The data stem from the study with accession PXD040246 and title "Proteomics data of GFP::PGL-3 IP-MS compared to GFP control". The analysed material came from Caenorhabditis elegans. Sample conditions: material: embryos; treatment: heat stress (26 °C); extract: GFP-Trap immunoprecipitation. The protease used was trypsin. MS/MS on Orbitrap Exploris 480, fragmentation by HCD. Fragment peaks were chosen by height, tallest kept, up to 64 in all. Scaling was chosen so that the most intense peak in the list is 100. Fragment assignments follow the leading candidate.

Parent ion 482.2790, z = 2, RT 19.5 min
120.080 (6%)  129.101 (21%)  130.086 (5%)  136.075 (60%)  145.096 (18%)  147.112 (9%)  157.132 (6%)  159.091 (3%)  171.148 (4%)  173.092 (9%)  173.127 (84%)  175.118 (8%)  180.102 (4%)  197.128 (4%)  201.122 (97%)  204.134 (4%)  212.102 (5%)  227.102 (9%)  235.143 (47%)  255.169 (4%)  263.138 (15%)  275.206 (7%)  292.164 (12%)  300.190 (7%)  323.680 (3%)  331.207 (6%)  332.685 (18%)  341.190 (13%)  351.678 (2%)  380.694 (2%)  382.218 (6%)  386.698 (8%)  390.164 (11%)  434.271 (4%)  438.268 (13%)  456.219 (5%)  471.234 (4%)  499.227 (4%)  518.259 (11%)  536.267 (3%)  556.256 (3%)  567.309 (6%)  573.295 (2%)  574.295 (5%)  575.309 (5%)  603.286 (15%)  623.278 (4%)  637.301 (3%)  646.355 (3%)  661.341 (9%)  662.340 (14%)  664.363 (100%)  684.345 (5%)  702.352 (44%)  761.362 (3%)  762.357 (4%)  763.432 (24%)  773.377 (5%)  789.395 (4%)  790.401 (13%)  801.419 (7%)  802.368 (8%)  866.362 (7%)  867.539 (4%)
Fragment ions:
147.112 → y1 +K
275.206 → y2 +K
438.268 → y3 +Y
567.309 → y4 +E
664.363 → y5 +P
332.685 → y5++
763.432 → y6 +V
382.218 → y6++
201.122 → b2 +SL
300.190 → b3 +V
129.101 → y1-H2O
130.086 → y1-NH3
646.355 → y5-H2O
323.680 → y5-H2O++
173.127 → a2
197.128 → VP internal
227.102 → PE internal
292.164 → YK internal
390.164 → PEY internal
518.259 → PEYK internal
136.075 → imm. Y
Likeliest peptide: SLVPEYKK - 99%
PTMs: none
Elemental formula: C45H74N10O13
Calculated monoisotopic mass: 962.5437 Da
Explained intensity: 60%
Order taken from the database: S1-L2